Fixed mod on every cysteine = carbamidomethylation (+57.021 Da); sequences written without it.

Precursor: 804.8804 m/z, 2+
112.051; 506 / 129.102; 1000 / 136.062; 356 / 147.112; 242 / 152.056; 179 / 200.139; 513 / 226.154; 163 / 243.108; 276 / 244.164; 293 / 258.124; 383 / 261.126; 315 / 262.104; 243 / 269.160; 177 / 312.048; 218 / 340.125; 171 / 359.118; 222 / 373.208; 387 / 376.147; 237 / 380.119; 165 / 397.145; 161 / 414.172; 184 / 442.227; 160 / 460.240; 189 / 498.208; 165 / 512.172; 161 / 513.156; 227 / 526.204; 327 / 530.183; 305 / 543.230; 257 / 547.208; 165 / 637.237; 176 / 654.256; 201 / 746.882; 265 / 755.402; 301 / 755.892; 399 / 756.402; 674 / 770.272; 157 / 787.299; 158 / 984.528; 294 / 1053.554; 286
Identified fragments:
| m/z | ion |
|---|---|
| 147.112 | y1 |
| 373.208 | y3 |
| 460.240 | y4 |
| 984.528 | y9 |
| 129.102 | y1-H2O |
| 442.227 | y4-H2O |
| 1053.554 | y10-H3PO4 |
| 755.892 | parent-H3PO4^2 |
ID: EEAKS(ph)PAEVKSPEK
Chance of being right: 90%
Lower-ranked matches: nothing close
PTMs: phosphorylation on S5; Molecular formula: C65H110N17O28P; Monoisotopic mass: 1607.7444 Da; Precursor mass error: +1.2 ppm; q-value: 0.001; Order not fixed by the main ion series: E1-S5, P6-K10, P12-E13

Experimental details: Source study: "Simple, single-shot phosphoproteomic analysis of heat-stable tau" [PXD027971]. Organisms in this study: Macaca mulatta and Rattus norvegicus. Sample conditions: material: dorsolateral prefrontal cortex; time: 25.3 years of age; age group: aged; extract: heat-stable fraction, TiO2 phosphopeptide enrichment. enzyme=trypsin. The spectra were recorded on Q Exactive.